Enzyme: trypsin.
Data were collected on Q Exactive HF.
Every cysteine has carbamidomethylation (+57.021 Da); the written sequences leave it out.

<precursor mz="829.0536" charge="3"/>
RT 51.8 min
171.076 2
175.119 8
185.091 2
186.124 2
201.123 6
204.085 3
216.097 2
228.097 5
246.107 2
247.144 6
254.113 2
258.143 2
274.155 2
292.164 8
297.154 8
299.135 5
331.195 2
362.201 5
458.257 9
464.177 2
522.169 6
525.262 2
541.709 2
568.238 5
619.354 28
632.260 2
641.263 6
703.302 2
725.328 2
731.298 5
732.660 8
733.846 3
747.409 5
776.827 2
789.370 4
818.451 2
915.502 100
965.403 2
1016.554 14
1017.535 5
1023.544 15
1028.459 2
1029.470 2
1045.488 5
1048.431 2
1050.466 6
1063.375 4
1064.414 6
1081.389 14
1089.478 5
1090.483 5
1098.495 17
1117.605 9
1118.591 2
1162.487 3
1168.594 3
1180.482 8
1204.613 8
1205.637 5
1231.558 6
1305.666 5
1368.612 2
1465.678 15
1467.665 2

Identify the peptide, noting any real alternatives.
{"SASAM(+15.99)SENTGEVTSTTPAQPSFIR": 0.99}

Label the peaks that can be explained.
y1 175.12, y5 619.35, y6 747.41, y7 818.45, y8 915.50, y8^2+ 458.26, y9 1016.55, y10 1117.61, y11 1204.61, y12 1305.67, b3 246.11, b5 464.18, b11 1081.39, b12 1180.48, b3-H2O 228.10, b4-H2O 299.14, b12-H2O 1162.49, internal-PS 185.09, internal-VT 201.12, internal-NT 216.10, internal-PAQ 297.15

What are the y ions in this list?
y1, y5, y6, y7, y8, y9, y10, y11 and y12.

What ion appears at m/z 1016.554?
mz=1016.554; ion=y9; description=the last 9 residues (TPAQPSFIR), charge 1+